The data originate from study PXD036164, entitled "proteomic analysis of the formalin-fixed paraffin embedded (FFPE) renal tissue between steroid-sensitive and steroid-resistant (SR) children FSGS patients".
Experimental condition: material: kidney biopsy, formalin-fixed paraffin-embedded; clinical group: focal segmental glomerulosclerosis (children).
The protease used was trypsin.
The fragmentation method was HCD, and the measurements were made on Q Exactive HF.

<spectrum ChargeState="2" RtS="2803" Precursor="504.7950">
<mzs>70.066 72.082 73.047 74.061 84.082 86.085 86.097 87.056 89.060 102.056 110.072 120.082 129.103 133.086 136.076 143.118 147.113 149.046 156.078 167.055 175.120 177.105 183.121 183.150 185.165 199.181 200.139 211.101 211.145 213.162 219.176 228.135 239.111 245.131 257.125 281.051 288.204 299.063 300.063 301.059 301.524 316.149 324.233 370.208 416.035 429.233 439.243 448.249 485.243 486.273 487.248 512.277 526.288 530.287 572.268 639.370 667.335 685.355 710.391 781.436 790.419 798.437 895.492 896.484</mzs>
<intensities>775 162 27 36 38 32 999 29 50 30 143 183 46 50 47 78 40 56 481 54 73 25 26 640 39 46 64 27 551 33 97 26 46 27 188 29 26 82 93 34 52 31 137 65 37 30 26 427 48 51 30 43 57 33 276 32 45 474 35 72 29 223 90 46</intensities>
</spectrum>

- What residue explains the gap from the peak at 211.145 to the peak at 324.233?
  Observed 113.088, residue mass 113.084, matched to leucine or isoleucine (L/I).

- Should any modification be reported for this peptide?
  No, none.

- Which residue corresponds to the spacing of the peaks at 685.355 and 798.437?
  The residue matching the gap of 113.082 is leucine or isoleucine (L/I), residue mass 113.084.

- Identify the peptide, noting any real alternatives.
  1. IPLLSDLTH (99%)

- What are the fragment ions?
  156.08 [y1]; 257.13 [y2]; 370.21 [y3]; 485.24 [y4]; 572.27 [y5]; 685.36 [y6]; 798.44 [y7]; 895.49 [y8]; 448.25 [y8^2+]; 211.15 [b2]; 324.23 [b3]; 639.37 [b6]; 239.11 [y2-18]; 667.34 [y6-18]; 439.24 [y8-18^2+]; 183.15 [a2]; 316.15 [internal-LSD]; 429.23 [internal-LLSD]; 526.29 [internal-PLLSD]; 70.07 [imm(P)]; 74.06 [imm(T)]; 86.10 [imm(L/I)]; 110.07 [imm(H)]

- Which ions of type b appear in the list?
  b2, b3 and b6.